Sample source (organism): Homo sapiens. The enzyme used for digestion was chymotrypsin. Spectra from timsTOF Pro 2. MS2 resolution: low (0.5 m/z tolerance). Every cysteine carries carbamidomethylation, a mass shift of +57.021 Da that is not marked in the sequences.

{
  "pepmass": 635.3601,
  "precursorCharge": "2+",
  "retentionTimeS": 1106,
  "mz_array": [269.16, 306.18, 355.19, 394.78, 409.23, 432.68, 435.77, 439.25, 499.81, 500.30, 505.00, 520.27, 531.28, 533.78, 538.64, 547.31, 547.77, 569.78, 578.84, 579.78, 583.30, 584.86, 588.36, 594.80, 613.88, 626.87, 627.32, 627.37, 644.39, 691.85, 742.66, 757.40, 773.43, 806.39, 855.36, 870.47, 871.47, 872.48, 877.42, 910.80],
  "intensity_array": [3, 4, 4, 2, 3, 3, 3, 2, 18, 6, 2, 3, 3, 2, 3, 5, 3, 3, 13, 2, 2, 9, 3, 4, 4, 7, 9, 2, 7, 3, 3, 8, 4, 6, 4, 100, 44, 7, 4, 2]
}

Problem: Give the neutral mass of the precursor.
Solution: Evaluating 2 × (m/z − 1.00728) gives 1268.706 Da.

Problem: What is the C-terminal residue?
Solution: Leucine or isoleucine [L/I].

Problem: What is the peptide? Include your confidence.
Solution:
- TGLKPEQVERL (confidence 99%)

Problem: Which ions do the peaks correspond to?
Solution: 499.81 is y8++ | 584.86 is y10++ | 627.37 is y5-NH3+ | 644.39 is y5+ | 773.43 is y6+ | 870.47 is y7+ | 871.47 is y7+ iso1

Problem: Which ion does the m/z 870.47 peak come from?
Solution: For m/z 870.47, the assignment is y7+: the last 7 residues (PEQVERL), charge 1+.